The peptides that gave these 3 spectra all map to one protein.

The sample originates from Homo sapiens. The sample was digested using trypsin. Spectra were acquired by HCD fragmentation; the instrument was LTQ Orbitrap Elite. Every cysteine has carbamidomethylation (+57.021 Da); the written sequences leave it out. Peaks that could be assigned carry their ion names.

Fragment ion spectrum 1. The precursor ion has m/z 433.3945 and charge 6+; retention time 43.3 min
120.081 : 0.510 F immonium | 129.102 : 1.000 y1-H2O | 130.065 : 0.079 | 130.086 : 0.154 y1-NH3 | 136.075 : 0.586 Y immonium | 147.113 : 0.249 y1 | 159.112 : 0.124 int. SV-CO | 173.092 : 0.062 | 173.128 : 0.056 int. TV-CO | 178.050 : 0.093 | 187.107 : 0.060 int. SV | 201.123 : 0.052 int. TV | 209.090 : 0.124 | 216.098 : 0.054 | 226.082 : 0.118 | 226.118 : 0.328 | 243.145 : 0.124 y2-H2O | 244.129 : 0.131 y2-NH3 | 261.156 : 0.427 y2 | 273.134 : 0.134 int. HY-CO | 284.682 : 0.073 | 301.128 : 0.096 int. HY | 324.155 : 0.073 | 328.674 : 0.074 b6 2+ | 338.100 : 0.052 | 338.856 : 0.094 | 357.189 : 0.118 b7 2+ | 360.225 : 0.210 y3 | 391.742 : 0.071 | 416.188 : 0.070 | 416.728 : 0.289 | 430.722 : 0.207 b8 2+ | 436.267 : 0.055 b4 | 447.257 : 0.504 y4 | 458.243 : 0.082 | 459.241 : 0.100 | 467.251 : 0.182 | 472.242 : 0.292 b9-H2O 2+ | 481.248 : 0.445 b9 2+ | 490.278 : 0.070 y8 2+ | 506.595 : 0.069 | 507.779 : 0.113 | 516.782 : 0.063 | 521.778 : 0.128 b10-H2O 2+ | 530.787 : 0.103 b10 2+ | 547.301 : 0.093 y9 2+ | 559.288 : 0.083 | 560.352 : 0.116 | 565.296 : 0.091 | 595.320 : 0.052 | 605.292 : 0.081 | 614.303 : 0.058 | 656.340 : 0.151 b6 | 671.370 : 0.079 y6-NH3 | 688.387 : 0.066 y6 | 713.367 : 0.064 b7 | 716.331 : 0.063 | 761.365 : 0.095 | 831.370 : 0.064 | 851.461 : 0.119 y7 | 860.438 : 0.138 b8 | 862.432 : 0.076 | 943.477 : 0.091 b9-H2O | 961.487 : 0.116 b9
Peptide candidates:
1) VKAHYGGFTVQNEANKYQISVNK - 0.99

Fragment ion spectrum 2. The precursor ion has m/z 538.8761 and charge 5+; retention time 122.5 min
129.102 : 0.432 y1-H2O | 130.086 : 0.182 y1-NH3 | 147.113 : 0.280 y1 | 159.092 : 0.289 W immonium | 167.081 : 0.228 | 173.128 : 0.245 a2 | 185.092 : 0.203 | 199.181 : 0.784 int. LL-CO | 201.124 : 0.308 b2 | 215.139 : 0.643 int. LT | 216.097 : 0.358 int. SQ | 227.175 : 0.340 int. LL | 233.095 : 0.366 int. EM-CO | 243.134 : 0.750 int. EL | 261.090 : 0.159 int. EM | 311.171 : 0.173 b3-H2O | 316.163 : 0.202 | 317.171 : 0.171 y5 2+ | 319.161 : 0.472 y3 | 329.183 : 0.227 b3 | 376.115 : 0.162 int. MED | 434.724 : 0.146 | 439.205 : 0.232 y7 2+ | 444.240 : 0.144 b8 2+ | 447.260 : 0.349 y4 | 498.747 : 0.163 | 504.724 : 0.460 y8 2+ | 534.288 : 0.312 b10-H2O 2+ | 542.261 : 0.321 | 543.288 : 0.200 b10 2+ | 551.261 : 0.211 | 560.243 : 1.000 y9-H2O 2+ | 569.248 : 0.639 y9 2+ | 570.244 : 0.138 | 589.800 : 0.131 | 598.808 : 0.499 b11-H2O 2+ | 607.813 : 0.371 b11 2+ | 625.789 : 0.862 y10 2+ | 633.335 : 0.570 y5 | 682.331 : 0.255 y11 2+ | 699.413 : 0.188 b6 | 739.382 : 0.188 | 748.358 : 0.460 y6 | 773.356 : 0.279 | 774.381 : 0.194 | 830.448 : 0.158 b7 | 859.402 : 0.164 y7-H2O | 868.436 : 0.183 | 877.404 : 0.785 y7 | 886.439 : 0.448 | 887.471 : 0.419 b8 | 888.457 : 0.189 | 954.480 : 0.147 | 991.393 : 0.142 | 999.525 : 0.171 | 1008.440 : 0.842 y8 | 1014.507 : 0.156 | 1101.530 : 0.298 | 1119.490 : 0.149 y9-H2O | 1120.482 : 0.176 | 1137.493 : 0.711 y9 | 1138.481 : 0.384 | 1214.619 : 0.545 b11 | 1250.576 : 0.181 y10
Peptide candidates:
1) ISQLTRMGPTELLIEMEDWKGDK - 0.99

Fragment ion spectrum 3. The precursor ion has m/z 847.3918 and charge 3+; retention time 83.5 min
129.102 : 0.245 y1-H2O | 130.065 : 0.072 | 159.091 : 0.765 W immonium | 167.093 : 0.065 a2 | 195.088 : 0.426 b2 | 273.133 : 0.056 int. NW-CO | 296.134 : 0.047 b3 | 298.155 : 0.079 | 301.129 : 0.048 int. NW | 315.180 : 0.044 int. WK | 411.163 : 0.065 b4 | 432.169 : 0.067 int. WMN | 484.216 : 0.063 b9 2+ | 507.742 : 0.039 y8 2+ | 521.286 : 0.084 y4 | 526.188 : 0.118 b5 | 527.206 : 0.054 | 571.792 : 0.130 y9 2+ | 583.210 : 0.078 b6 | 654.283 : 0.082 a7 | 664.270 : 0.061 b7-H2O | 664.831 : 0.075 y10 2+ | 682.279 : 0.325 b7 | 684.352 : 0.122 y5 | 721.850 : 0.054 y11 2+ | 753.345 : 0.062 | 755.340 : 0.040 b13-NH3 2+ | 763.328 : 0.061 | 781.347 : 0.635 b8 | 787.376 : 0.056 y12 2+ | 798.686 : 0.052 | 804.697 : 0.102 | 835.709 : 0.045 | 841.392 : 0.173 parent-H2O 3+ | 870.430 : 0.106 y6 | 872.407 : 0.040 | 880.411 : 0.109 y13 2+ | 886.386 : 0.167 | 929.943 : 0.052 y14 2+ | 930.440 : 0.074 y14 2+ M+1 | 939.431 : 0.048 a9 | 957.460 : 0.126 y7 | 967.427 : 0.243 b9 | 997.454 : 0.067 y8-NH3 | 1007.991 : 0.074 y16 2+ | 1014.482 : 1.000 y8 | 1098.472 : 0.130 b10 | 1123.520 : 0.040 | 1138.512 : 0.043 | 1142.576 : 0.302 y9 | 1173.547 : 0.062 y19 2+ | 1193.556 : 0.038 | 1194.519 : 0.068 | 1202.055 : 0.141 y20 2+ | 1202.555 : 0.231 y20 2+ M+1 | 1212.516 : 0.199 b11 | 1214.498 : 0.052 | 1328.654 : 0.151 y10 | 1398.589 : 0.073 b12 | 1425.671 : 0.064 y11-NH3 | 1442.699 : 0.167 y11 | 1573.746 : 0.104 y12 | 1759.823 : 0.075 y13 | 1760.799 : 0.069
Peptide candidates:
1) HGTDDGVVWMNWKGSWYSMRK - 0.99

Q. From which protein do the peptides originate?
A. Fibrinogen beta chain (FGB, P02675).

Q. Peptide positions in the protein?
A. ISQLTRMGPTELLIEMEDWKGDK (329-351), VKAHYGGFTVQNEANKYQISVNK (352-374), HGTDDGVVWMNWKGSWYSMRK (459-479).

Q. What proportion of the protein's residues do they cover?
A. 14% coverage, from 67 of 491 residues.